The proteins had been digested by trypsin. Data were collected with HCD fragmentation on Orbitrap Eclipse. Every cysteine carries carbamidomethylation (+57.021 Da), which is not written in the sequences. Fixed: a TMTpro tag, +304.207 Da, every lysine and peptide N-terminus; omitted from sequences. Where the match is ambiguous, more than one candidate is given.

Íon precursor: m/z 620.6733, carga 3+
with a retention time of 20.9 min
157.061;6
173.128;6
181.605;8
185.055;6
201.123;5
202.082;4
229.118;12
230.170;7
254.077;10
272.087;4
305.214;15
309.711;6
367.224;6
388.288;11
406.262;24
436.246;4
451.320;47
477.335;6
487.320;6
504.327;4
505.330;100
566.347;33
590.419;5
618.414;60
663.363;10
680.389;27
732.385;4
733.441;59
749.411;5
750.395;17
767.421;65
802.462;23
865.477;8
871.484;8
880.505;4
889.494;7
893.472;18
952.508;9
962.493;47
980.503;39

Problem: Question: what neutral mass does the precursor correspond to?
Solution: A neutral mass of 1858.998 Da follows from (m/z − 1.00728) × 3.

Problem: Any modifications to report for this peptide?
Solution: No.

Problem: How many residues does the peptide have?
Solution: The peptide has 11 residues.

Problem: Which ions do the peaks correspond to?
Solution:
451.320,y1 +K
566.347,y2 +D
680.389,y3 +N
767.421,y4 +S
880.505,y5 +I
406.262,b1 +T
505.330,b2 +V
618.414,b3 +I
733.441,b4 +D
893.472,b5 +C
980.503,b6 +S
663.363,y3-NH3
749.411,y4-H2O
750.395,y4-NH3
487.320,b2-H2O
962.493,b6-H2O
477.335,a2
590.419,a3
865.477,a5
952.508,a6
173.128,int. SI-CO
201.123,int. SI
202.082,int. SN
229.118,int. ID
305.214,tag ion

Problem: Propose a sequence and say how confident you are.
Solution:
1. TVIDCSISNDK, probability 99%

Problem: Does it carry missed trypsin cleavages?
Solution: Zero.

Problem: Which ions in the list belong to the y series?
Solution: y1, y2, y3, y4 and y5.